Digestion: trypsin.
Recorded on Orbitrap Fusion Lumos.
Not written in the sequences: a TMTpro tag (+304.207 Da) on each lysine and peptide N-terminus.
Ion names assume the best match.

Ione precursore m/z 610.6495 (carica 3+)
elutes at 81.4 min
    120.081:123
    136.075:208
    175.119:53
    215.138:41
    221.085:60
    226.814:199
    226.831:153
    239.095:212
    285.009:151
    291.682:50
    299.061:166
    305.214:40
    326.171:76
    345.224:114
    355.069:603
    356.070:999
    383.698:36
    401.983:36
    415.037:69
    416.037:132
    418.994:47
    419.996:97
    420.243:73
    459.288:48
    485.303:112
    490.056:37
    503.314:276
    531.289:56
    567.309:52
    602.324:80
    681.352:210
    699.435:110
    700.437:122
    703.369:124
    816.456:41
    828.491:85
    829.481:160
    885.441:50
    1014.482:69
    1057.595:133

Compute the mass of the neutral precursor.
M = (m/z − 1.00728) × 3 = 1828.927 Da.

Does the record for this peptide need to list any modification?
No modifications to list.

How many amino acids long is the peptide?
Number of residues: 14.

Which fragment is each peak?
120.081 = immonium F; 175.119 = y1+; 305.214 = intact tag; 345.224 = y3+; 420.243 = b1+; 531.289 = y5+; 567.309 = b2+; 602.324 = y6+; 681.352 = b3+; 703.369 = y7+; 816.456 = y8+; 885.441 = b5+; 1014.482 = b6+

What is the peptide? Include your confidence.
1. DFNFGEITAADIGR (0.99)

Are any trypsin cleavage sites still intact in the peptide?
None.

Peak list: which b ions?
b1, b2, b3, b5 and b6.